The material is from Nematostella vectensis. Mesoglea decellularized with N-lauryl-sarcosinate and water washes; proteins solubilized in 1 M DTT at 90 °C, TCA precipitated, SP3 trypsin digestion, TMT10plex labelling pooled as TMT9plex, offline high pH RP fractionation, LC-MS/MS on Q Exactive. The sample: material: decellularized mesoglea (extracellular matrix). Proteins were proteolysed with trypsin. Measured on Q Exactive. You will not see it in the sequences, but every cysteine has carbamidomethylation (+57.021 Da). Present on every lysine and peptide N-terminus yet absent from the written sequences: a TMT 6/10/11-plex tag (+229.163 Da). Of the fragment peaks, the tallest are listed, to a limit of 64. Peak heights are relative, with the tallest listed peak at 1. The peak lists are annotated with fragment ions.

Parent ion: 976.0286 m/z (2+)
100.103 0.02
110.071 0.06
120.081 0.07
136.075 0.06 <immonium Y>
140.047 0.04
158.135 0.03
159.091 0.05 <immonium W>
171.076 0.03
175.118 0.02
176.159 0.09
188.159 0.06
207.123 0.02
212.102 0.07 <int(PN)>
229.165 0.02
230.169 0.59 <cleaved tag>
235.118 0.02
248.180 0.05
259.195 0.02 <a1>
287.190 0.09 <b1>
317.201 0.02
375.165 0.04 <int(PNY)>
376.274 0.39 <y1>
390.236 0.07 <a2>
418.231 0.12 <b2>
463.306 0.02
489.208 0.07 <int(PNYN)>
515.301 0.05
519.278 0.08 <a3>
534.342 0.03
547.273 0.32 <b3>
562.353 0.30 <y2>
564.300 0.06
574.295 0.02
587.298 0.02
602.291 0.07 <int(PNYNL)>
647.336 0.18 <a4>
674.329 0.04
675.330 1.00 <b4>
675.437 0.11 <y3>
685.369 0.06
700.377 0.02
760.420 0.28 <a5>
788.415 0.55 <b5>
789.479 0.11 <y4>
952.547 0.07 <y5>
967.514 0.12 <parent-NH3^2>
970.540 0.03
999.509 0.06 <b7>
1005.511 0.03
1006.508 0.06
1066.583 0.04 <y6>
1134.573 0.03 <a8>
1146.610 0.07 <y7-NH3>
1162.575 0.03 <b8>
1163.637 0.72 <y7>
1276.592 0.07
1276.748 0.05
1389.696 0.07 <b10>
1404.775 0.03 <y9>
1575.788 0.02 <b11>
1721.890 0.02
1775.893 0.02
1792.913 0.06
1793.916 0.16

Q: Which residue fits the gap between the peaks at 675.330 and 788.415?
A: The observed gap, 113.085, agrees with the residue mass of leucine or isoleucine (L/I), 113.084.

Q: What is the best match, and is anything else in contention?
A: GMEQIPNYNLWK
Certainty: 99%